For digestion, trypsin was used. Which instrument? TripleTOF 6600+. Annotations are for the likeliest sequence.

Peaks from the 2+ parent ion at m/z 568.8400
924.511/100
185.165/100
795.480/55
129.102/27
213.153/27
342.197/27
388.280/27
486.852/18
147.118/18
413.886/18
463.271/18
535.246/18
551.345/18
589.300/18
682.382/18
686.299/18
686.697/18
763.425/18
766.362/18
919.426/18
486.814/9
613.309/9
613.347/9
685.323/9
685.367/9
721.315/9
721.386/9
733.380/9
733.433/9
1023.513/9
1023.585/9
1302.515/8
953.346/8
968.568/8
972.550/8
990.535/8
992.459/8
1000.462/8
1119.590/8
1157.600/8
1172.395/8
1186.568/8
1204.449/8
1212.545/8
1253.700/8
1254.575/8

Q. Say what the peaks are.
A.
  388.280 y3 +IKK
  551.345 y4 +Y
  682.382 y5 +M
  795.480 y6 +L
  924.511 y7 +E
  1023.585 y8 +V
  213.153 b2 +LV
  342.197 b3 +E
  129.102 y1-H2O
  972.550 b8-H2O
  185.165 a2

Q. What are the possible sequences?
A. LVELMYIKK (prob. 99%)

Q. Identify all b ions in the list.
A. b2 and b3.